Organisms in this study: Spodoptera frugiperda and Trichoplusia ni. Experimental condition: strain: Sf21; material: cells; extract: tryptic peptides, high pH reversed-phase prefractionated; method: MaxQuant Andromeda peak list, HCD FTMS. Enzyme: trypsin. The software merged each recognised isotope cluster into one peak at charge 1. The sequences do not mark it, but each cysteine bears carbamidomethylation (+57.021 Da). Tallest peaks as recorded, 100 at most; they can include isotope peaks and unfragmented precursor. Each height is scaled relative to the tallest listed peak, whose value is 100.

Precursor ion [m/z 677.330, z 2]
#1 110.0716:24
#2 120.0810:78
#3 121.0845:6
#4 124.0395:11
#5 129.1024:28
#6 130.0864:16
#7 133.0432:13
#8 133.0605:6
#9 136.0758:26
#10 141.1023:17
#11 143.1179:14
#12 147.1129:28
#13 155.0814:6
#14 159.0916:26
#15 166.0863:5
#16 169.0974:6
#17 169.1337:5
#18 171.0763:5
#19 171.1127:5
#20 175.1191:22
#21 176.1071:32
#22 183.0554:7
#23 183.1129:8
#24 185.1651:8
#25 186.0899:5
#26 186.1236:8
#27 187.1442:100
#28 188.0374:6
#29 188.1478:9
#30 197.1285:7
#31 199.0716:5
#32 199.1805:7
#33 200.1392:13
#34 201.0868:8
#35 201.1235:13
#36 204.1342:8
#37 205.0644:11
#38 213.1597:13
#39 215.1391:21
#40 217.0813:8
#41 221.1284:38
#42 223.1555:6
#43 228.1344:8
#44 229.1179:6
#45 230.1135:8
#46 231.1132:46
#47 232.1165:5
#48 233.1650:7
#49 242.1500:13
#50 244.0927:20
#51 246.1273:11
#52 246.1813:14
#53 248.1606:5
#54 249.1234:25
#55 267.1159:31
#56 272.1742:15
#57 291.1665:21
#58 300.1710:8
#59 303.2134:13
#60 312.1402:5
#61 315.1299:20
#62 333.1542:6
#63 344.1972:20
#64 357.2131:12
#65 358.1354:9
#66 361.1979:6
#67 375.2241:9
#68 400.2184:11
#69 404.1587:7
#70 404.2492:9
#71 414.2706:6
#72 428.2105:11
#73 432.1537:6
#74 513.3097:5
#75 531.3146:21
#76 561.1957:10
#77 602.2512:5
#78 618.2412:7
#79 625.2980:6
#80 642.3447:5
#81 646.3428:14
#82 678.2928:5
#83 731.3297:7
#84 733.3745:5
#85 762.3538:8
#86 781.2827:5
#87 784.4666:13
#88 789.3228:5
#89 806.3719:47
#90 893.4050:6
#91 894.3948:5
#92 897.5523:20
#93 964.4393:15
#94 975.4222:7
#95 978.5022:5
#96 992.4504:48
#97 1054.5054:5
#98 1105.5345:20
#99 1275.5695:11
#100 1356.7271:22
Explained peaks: 147.1129 -> y1; 246.1813 -> y2; 375.2241 -> y3; 531.3146 -> y5; 646.3428 -> y6; 806.3719 -> y7; 992.4504 -> y8; 1105.5345 -> y9; 249.1234 -> b2; 129.1024 -> y1-H2O; 130.0864 -> y1-NH3; 357.2131 -> y3-H2O; 975.4222 -> y8-NH3; 231.1132 -> b2-H2O; 344.1972 -> b3-H2O; 221.1284 -> a2; 432.1537 -> internal-CDGV; 120.0810 -> imm(F); 133.0432 -> imm(C(cam)); 159.0916 -> imm(W); 121.0845 -> imm(F) 13C; 232.1165 -> b2-H2O 13C
Match: FTLWCDGVEVK (0.99)
PTMs: only the fixed ones | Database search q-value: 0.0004 | From protein: Isoleucine--tRNA ligase, cytoplasmic (LOC118274277, A0A2H1W1Y2) | Location: 1123-1133 | Protein's organism: Spodoptera frugiperda | Order not shown by the fragments: F1-T2, G7-V8